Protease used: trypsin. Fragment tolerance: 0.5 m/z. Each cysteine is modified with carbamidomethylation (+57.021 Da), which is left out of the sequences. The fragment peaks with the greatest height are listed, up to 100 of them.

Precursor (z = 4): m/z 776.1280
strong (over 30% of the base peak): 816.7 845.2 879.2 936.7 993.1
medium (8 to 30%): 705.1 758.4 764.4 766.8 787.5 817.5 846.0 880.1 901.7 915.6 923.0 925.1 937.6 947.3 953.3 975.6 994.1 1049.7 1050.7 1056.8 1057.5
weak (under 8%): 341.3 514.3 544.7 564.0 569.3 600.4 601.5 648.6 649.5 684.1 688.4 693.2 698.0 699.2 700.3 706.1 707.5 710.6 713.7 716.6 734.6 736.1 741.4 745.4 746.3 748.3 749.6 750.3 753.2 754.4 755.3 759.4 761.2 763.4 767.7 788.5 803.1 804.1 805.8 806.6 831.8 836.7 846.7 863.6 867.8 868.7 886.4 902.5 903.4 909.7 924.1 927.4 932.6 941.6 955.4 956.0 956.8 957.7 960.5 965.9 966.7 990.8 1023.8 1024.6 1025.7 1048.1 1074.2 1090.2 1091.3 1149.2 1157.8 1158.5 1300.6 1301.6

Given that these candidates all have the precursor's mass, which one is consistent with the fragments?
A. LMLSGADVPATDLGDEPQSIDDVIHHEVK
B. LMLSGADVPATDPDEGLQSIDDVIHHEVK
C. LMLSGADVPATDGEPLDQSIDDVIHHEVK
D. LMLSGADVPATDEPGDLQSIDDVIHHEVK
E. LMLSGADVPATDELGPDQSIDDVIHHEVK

E; LMLSGADVPATDELGPDQSIDDVIHHEVK. Looking at matched b and y ions, we get 20 for A, 20 for B, 21 for C, 23 for D and 26 for E.

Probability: 90%
Explained peaks: y14^2+ 816.7, y15^2+ 845.2, y16^2+ 901.7, y26^3+ 915.6, y27^3+ 953.3, b7 688.4, b8 787.5, b10 955.4, b8 isotope 788.5